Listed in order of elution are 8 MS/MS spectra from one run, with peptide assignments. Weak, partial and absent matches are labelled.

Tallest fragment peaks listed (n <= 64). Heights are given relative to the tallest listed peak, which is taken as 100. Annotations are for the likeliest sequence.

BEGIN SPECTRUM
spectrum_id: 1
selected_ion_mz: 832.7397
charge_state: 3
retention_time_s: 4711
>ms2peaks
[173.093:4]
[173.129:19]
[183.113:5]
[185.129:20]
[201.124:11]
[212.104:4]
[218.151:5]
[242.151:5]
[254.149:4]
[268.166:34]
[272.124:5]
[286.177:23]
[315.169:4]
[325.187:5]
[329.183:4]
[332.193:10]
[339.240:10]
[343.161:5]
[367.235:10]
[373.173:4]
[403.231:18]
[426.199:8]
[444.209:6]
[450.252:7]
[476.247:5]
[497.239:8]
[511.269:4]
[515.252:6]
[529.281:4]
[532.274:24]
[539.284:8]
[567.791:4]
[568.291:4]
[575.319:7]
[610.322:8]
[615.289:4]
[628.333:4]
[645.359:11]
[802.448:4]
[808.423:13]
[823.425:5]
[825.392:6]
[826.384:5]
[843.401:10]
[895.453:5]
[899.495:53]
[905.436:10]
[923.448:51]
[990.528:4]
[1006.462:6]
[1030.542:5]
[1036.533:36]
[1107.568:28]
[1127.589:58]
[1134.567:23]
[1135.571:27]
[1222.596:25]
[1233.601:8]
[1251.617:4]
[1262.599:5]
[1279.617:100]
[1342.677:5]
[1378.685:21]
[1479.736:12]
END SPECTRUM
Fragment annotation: y4 = 476.247; y5 = 575.319; y7 = 802.448; y8 = 899.495; y8++ = 450.252; y9 = 1030.542; y10 = 1127.589; y11++ = 628.333; y12 = 1342.677; b8 = 843.401; b9 = 1006.462; b8-H2O = 825.392; b8-NH3 = 826.384; a2 = 201.124; int PNI = 325.187; int VYFS = 497.239
Peptide call: EVAGWSNVYFSQPMPNIVTEAR as its M+1 isotope (85%)

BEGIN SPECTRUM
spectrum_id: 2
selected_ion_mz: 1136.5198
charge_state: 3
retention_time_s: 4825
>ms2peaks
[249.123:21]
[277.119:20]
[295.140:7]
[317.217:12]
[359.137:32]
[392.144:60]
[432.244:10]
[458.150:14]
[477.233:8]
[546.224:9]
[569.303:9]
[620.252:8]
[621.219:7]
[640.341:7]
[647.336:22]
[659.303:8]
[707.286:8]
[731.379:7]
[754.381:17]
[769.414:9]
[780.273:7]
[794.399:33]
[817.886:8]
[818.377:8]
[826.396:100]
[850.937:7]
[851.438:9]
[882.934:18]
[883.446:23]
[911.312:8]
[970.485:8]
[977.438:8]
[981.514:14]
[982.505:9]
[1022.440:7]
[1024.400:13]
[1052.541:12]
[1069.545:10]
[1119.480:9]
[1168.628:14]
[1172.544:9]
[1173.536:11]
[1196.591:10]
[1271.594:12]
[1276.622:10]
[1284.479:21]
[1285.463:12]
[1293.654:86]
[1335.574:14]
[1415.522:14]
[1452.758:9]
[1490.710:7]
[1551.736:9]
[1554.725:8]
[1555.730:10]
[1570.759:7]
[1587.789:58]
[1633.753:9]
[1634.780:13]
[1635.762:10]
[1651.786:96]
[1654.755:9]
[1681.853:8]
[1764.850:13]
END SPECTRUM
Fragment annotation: y3 = 317.217; y4 = 432.244; y5 = 569.303; y6 = 640.341; y7 = 754.381; y9 = 981.514; y10 = 1052.541; y12 = 1196.591; y13 = 1293.654; y13++ = 647.336; y16 = 1554.725; y17 = 1651.786; y17++ = 826.396; y18 = 1764.850; y18++ = 882.934; y25++ = 1276.622; b2 = 277.119; b3 = 392.144; b5 = 620.252; b6 = 707.286; b11 = 1284.479; b12 = 1415.522; y17-CH4SO = 1587.789; y17-H2O = 1633.753; y17-NH3 = 1634.780; y17-CH4SO++ = 794.399; y17-NH3++ = 817.886; y18-CH4SO++ = 850.937; a2 = 249.123; int PGGM[+15.9949] = 359.137; y18-CH4SO++ iso1 = 851.438; y16 iso1 = 1555.730
Peptide call: FEDIDSFEDADMLLLPGGM[+15.9949]PGSANLNAHDGLK as its M+2 isotope (90%); FEDIDSFEDADMLLLP[+15.9949]GGMPGSANLNAHDGLK as its M+2 isotope (5%)
The peaks do not settle the modification site.

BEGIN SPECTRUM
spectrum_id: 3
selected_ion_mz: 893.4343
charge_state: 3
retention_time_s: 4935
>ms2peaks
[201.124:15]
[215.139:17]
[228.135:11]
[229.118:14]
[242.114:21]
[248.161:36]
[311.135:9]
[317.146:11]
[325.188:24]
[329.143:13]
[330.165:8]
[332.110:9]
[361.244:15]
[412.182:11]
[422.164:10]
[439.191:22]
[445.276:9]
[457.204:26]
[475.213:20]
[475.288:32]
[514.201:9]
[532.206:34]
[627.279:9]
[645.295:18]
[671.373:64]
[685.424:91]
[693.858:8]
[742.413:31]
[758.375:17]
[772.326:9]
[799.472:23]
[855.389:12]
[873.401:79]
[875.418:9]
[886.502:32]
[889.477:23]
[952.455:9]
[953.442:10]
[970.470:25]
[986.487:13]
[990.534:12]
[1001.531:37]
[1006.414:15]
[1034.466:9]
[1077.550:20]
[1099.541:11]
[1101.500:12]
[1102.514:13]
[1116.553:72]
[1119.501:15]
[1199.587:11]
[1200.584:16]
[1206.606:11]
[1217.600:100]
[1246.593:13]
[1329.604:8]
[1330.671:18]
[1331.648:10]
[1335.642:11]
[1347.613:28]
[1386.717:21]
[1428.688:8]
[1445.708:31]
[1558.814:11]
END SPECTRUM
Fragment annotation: y2 = 248.161; y3 = 361.244; y4 = 475.288; y6 = 685.424; y7 = 799.472; y8 = 886.502; y9 = 1001.531; y10 = 1116.553; y11 = 1217.600; y12 = 1330.671; y13 = 1445.708; y14 = 1558.814; b5 = 475.213; b10 = 1006.414; b11 = 1119.501; b13 = 1347.613; y10-NH3 = 1099.541; y11-H2O = 1199.587; y11-NH3 = 1200.584; y13-NH3 = 1428.688; b3-H2O = 242.114; b4-H2O = 329.143; b5-H2O = 457.204; b8-H2O = 772.326; b11-H2O = 1101.500; b13-H2O = 1329.604; int DL-CO = 201.124; int IT = 215.139; int LN = 228.135; int DL = 229.118; int TSQ = 317.146; int NPL = 325.188; int TDL = 330.165; int TDD = 332.110; int PSMTD = 532.206; int PSMTDL = 645.295
Peptide call: GTTSQPSMTDLLDITDDSNPLNITK as its M+1 isotope (99%)

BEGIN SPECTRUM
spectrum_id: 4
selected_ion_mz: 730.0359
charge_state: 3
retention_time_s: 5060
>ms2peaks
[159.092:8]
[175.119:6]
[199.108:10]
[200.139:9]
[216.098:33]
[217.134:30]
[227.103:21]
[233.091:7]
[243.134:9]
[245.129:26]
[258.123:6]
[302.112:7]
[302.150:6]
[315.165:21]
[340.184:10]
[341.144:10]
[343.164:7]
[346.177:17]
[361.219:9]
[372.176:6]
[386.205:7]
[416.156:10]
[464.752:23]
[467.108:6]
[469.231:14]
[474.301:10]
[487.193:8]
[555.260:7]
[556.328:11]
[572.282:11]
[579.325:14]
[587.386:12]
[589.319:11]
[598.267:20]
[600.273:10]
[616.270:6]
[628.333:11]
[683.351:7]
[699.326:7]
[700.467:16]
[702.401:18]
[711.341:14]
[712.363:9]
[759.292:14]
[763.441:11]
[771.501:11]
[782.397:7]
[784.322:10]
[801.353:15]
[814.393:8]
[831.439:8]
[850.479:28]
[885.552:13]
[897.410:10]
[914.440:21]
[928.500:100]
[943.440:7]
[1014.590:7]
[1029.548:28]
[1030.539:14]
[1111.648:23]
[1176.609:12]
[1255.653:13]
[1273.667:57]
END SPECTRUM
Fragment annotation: y5 = 589.319; y6 = 702.401; y7 = 831.439; y8 = 928.500; y8++ = 464.752; y9 = 1029.548; y10 = 1176.609; y11 = 1273.667; b2 = 216.098; b3 = 315.165; b4 = 386.205; b5 = 572.282; b7 = 801.353; b8 = 914.440; y2-H2O = 200.139; y11-H2O = 1255.653; y11-H2O++ = 628.333; b5-NH3 = 555.260; b7-NH3 = 784.322; b8-NH3 = 897.410; int TP = 199.108; int PF-CO = 217.134; int PE = 227.103; int EL = 243.134; int PF = 245.129; int AW = 258.123; int WD = 302.112; int PEL = 340.184; int DNI = 343.164; int PFT = 346.177; int ELE = 372.176; int WDN = 416.156; int PELE = 469.231; int AWDN = 487.193; W immonium = 159.092
Peptide call: TNVAWDNIPFTPELEEIAK as its M+1 isotope (99%)

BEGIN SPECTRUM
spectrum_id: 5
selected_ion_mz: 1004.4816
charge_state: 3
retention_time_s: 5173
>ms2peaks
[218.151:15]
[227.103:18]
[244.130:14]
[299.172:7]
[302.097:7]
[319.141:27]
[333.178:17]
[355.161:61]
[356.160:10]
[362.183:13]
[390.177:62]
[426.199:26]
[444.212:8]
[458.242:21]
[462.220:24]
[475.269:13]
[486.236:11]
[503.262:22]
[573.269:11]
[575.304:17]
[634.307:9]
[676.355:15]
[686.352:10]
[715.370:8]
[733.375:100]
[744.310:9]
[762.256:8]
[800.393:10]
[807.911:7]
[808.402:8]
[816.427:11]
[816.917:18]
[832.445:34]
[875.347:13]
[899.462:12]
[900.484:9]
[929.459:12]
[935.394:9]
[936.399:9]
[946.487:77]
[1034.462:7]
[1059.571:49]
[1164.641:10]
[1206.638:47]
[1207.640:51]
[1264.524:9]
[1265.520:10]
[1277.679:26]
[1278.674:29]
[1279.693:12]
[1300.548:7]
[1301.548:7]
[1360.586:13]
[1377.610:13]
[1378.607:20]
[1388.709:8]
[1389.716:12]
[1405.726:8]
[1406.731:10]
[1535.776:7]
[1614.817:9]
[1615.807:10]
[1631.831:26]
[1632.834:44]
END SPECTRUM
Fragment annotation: y2 = 218.151; y3 = 333.178; y4 = 462.220; y5 = 575.304; y6 = 676.355; y7 = 733.375; y8 = 832.445; y9 = 946.487; y10 = 1059.571; y11 = 1206.638; y12 = 1277.679; y13 = 1405.726; y15 = 1631.831; y15++ = 816.427; b3 = 319.141; b4 = 390.177; b5 = 503.262; b6 = 634.307; b9 = 935.394; b10 = 1034.462; b12 = 1264.524; b13 = 1377.610; y4-H2O = 444.212; y7-H2O = 715.370; y9-NH3 = 929.459; y13-NH3 = 1388.709; y15-NH3 = 1614.817; y15-NH3++ = 807.911; b5-NH3 = 486.236; b13-NH3 = 1360.586; a4 = 362.183; a5 = 475.269; int PE = 227.103; int NAI = 299.172; int DGE = 302.097; int PEQ = 355.161; int PEQA = 426.199; int PEQAF = 573.269; int PEQAFL = 686.352; b9 iso1 = 936.399; y11 iso1 = 1207.640; b12 iso1 = 1265.520; y12 iso1 = 1278.674; b13 iso1 = 1378.607; y13-NH3 iso1 = 1389.716; y13 iso1 = 1406.731; y15-NH3 iso1 = 1615.807; y15 iso1 = 1632.834
Peptide call: GFNAIMDGEVDDLPEQAFLNVGTIEDAK as its M+3 isotope (95%)

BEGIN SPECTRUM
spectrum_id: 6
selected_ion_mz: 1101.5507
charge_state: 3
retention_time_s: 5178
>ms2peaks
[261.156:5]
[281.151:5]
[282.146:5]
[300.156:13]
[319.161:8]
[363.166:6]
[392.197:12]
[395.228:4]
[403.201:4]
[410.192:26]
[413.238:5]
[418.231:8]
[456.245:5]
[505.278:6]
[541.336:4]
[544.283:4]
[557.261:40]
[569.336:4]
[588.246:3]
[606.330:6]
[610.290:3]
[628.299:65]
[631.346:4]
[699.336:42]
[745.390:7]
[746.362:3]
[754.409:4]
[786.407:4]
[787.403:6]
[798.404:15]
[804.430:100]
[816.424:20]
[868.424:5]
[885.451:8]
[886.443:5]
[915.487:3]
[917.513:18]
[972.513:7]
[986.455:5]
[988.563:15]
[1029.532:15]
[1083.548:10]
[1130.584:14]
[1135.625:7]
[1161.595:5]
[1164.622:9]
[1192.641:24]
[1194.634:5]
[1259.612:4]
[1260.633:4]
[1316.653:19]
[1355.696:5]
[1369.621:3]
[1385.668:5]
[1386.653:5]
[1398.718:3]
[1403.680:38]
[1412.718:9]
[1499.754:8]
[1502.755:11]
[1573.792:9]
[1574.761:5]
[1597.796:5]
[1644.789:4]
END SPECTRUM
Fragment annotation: y2 = 261.156; y3 = 392.197; y4 = 505.278; y5 = 606.330; y7 = 804.430; y8 = 917.513; y9 = 988.563; y10 = 1135.625; y11 = 1192.641; y12 = 1355.696; y13 = 1412.718; y14 = 1499.754; b3 = 300.156; b5 = 456.245; b6 = 569.336; b8 = 754.409; y7-H2O = 786.407; y7-NH3 = 787.403; y15-H2O = 1644.789; b3-H2O = 282.146; b16-CH4SO = 1573.792; a6 = 541.336; int IPTT = 413.238; int PTTIM = 544.283
Peptide call: GELVGINAM[+15.9949]LYSQTGSYSGYGFAIPTTIMNK as its M+3 isotope (85%)

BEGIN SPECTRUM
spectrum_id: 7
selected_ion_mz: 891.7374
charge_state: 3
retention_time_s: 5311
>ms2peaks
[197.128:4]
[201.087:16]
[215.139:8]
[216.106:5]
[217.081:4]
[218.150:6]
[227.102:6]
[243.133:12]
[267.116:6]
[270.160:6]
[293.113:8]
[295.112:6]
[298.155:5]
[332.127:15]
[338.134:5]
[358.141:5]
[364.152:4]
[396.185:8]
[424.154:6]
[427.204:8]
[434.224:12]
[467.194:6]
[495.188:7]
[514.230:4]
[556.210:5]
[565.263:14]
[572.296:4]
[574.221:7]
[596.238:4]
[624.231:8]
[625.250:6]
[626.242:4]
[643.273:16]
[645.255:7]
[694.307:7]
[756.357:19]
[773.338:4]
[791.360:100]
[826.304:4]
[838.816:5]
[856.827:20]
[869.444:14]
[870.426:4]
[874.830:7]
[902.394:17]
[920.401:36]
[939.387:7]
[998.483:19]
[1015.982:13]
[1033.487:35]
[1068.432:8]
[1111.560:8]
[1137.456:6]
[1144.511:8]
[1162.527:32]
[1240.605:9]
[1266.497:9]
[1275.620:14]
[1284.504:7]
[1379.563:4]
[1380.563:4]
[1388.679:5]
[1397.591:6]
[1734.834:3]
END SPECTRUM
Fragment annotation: y2 = 218.150; y4 = 434.224; y5 = 565.263; y6 = 694.307; y7 = 791.360; y7++ = 396.185; y8 = 920.401; y9 = 1033.487; y10 = 1162.527; y11 = 1275.620; y12 = 1388.679; b2 = 201.087; b3 = 332.127; b4 = 495.188; b5 = 624.231; b6 = 826.304; b7 = 939.387; b8 = 1068.432; b10 = 1284.504; b11 = 1397.591; y7-H2O = 773.338; y8-H2O = 902.394; y10-H2O = 1144.511; y17-H2O++ = 1015.982; b9-H2O = 1137.456; b10-H2O = 1266.497; b11-H2O = 1379.563; a4 = 467.194; a5 = 596.238; int LE-CO = 215.139; int ES = 217.081; int EP = 227.102; int LE = 243.133; int MY-CO = 267.116; int YE = 293.113; int MY = 295.112; int PEM = 358.141; int EMY = 424.154; int PEMSEA = 645.255; b11-H2O iso1 = 1380.563
Peptide call: AEMYEW[+15.9949]LESELLEIEPEMSEAK as its M+1 isotope (99%)

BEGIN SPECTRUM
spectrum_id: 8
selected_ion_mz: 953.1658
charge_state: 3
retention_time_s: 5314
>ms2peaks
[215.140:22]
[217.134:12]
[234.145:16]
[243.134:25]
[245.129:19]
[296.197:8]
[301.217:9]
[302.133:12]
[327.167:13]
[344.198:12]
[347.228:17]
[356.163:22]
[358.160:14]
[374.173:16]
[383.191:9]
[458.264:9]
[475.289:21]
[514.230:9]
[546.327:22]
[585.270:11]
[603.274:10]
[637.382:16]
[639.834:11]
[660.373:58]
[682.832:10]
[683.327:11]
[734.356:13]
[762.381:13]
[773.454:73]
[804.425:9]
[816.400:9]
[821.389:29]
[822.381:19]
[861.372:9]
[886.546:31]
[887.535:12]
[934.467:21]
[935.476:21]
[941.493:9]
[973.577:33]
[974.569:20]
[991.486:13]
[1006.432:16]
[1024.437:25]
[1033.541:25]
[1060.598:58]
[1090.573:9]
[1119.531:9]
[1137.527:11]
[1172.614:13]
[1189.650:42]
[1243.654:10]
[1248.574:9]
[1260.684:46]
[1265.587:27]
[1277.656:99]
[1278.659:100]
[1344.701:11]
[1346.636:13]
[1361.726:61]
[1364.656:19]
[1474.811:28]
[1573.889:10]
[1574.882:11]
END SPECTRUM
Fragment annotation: y2 = 234.145; y3 = 347.228; y4 = 475.289; y5 = 546.327; y6 = 660.373; y7 = 773.454; y8 = 886.546; y9 = 973.577; y10 = 1060.598; y11 = 1189.650; y12 = 1260.684; y13 = 1361.726; y14 = 1474.811; y15 = 1573.889; b2 = 243.134; y4-NH3 = 458.264; y11-NH3 = 1172.614; y12-NH3 = 1243.654; y13-NH3 = 1344.701; a2 = 215.140; int TAE = 302.133; y15 iso1 = 1574.882
Peptide call: ELM[+15.9949]ASAGSNYLQVITAESSLLNAQLSK as its M+3 isotope (75%); ELM[+15.9949]ASAGSN[+0.9840]YLQVITAESSLLNAQLSK as its M+2 isotope (15%)
The extra dalton could be deamidation or an isotope peak.

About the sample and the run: Species of origin: Segatella baroniae B14. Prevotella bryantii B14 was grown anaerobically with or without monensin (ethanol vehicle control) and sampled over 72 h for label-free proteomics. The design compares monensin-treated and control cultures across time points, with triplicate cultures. Sample details: strain: B14; material: cells; medium: M2-B. The digest was prepared with trypsin. Fragmentation by HCD; spectra measured on Q Exactive HF.